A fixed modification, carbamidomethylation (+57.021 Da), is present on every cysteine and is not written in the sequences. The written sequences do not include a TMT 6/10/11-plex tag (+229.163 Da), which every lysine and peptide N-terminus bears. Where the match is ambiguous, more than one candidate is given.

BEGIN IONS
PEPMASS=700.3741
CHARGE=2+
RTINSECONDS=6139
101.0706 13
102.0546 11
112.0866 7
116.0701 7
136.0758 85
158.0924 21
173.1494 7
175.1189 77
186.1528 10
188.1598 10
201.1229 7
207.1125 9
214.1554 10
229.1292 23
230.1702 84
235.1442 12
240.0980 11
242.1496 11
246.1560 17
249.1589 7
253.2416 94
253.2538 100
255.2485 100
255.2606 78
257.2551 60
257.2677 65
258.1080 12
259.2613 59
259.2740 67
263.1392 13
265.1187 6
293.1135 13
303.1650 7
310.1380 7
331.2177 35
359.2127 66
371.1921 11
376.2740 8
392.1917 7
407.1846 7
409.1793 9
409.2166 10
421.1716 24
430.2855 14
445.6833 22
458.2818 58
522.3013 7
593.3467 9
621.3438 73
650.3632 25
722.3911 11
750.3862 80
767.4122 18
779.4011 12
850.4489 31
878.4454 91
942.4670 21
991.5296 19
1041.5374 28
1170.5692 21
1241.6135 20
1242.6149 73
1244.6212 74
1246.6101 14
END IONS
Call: EVYEQLYAR, almost certain
Modifications: only the fixed ones | Calculated mass: 1398.7346 Da | Error: -0.7 ppm | Intensity explained: 48% | Cleavages seen: 8 of 8 | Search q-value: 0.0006 | Measured neutral mass: 1398.734 Da
Peak annotations: 175.1189 (y1), 246.1560 (y2), 409.2166 (y3), 522.3013 (y4), 650.3632 (y5), 779.4011 (y6), 942.4670 (y7), 1041.5374 (y8), 359.2127 (b1), 458.2818 (b2), 621.3438 (b3), 750.3862 (b4), 878.4454 (b5), 991.5296 (b6), 158.0924 (y1-NH3), 229.1292 (y2-NH3), 392.1917 (y3-NH3), 331.2177 (a1), 430.2855 (a2), 593.3467 (a3), 722.3911 (a4), 850.4489 (a5), 371.1921 (internal EQL), 421.1716 (internal YEQ), 101.0706 (Q immonium), 102.0546 (E immonium), 112.0866 (R-NH3 immonium), 136.0758 (Y immonium), 230.1702 (tag ion)

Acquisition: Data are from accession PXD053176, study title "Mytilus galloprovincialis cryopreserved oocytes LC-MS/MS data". Sample: Mytilus galloprovincialis. Conditions of this sample: material: oocytes; multiplexed conditions: seawater control, DMSO 1.5 M, ethylene glycol 1.5 M, each cryoprotectant with flash freezing or monitored slow freezing; fraction: 2. Cleavage enzyme: trypsin. Instrument for these spectra: LTQ Orbitrap Elite.